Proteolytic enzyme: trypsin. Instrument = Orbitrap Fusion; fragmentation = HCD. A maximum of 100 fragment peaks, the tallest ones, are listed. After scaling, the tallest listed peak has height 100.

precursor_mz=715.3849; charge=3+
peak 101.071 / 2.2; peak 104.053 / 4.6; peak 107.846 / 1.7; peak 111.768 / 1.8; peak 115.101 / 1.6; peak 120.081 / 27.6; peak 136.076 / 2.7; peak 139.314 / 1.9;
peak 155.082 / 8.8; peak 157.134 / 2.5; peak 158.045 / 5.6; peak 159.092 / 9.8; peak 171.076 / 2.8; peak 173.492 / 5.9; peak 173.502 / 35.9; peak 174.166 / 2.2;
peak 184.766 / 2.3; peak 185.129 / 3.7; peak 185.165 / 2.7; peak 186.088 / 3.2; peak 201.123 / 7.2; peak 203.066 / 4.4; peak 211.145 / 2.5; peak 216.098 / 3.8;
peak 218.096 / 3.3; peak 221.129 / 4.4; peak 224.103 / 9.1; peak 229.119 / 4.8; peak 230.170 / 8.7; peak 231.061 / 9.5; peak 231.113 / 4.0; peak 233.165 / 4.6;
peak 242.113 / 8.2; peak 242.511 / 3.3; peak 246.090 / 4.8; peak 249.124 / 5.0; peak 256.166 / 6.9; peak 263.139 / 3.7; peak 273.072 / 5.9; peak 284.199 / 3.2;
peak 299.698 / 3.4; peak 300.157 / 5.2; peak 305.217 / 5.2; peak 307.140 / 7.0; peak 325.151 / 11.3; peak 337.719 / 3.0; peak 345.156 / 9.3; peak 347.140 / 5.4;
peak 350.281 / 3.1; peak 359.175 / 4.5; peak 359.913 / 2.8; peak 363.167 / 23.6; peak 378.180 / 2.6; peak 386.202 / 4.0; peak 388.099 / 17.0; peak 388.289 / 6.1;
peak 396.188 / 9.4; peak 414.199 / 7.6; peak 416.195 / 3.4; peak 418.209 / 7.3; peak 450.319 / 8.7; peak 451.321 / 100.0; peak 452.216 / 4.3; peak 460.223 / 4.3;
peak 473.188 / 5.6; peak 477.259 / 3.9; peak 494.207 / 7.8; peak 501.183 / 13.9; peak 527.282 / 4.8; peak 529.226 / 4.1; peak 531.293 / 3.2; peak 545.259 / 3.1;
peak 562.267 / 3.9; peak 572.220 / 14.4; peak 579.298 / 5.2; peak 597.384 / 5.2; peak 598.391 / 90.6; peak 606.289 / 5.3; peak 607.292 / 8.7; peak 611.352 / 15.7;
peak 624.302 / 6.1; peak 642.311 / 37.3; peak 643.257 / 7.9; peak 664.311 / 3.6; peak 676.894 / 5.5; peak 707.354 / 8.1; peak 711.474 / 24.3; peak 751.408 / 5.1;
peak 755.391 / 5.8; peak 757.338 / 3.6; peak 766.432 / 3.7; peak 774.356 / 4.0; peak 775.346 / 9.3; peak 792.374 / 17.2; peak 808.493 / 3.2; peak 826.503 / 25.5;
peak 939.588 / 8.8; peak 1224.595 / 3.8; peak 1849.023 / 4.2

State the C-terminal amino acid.
Lysine, K.

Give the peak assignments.
m/z 451.321: y1 +K(tmtpro)
m/z 598.391: y2 +F
m/z 299.698: y2++
m/z 711.474: y3 +L
m/z 826.503: y4 +D
m/z 939.588: y5 +L
m/z 676.894: y10++
m/z 249.124: b2 +FT
m/z 363.167: b3 +N
m/z 494.207: b4 +M
m/z 607.292: b5 +L
m/z 664.311: b6 +G
m/z 792.374: b7 +Q
m/z 808.493: y4-H2O
m/z 231.113: b2-H2O
m/z 345.156: b3-H2O
m/z 774.356: b7-H2O
m/z 775.346: b7-NH3
m/z 221.129: a2
m/z 579.298: a5
m/z 155.082: internal PG
m/z 157.134: internal AL-CO
m/z 185.129: internal AL
m/z 186.088: internal GQ
m/z 201.123: internal LD-CO
m/z 216.098: internal TN
m/z 218.096: internal NM-CO
m/z 224.103: internal PGS-H2O
m/z 229.119: internal LD
m/z 242.113: internal PGS
m/z 246.090: internal NM
m/z 300.157: internal ALD
m/z 347.140: internal TNM
m/z 359.175: internal NML
m/z 414.199: internal PGSTA
m/z 416.195: internal NMLG
m/z 460.223: internal TNML
m/z 527.282: internal PGSTAL
m/z 101.071: immonium Q
m/z 104.053: immonium M
m/z 120.081: immonium F
m/z 305.217: whole tag

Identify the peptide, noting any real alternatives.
{"FTNMLGQPGSTALDLFK(tmtpro)": 0.99}